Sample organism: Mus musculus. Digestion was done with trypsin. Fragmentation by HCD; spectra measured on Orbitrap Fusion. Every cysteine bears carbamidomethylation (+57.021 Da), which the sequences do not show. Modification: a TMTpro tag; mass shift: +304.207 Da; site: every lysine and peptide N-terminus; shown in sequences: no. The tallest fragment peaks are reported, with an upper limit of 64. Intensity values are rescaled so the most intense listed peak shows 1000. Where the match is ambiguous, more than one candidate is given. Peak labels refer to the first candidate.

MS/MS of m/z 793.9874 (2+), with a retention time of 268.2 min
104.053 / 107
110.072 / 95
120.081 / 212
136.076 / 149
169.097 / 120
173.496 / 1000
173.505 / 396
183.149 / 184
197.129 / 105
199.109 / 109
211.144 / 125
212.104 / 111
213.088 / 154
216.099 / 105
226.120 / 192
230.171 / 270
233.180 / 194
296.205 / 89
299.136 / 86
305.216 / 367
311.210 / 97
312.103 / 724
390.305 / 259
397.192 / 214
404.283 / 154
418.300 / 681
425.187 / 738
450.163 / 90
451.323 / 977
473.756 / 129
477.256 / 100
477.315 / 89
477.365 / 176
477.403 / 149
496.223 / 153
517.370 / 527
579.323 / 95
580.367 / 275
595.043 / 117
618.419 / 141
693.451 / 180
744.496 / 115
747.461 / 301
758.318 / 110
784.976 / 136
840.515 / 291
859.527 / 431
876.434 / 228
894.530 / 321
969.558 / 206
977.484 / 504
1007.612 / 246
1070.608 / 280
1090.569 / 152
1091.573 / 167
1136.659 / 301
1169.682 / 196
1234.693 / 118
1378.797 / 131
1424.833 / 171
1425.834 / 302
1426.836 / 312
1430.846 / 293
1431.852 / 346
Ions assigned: 451.323: y1 +K | 580.367: y2 +E | 693.451: y3 +L | 840.515: y4 +F | 969.558: y5 +E | 1070.608: y6 +T | 1169.682: y7 +V | 418.300: b1 +L | 517.370: b2 +V | 618.419: b3 +T | 747.461: b4 +E | 894.530: b5 +F | 1007.612: b6 +L | 1136.659: b7 +E | 390.305: a1 | 120.081: immonium F | 305.216: intact tag
Peptide call: LVTEFLEK
How sure: 99%
Calculated monoisotopic mass: 1585.9576 Da | Precursor error: +1.6 ppm | Backbone bonds with an ion: 7 of 7 | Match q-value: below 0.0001 | Protein match: All-trans-retinol dehydrogenase [NAD(+)] ADH7 (Adh7, Q64437) | Taxon: Mus musculus | Precursor neutral mass: 1585.960 Da